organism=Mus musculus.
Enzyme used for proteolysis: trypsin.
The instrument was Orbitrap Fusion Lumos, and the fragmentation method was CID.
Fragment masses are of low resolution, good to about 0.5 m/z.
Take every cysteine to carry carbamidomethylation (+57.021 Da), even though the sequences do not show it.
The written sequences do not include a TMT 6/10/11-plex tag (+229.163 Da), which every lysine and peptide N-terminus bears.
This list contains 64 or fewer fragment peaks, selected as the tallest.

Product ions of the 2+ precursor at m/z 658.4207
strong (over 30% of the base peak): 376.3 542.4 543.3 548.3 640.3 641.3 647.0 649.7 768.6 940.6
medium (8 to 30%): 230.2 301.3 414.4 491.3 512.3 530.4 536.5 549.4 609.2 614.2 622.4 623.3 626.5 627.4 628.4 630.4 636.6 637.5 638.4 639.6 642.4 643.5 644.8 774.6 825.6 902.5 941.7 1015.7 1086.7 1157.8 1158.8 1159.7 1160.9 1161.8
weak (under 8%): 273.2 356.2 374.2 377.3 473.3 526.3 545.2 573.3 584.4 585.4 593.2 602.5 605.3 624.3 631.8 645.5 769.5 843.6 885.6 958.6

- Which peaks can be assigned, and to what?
  - 376.3: y1
- 491.3: y2
- 548.3: y3
- 774.6: y5
- 902.5: y6
- 1015.7: y7
- 301.3: b1
- 414.4: b2
- 542.4: b3
- 768.6: b5
- 825.6: b6
- 940.6: b7
- 473.3: y2-H2O
- 530.4: y3-H2O
- 885.6: y6-NH3
- 637.5: b4-H2O
- 638.4: b4-NH3
- 273.2: a1
- 649.7: precursor-H2O++
- 377.3: y1 isotope
- 549.4: y3 isotope
- 769.5: b5 isotope
- 941.7: b7 isotope

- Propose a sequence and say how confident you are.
  - ALQLLGDK (0.99)

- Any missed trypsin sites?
  No missed sites.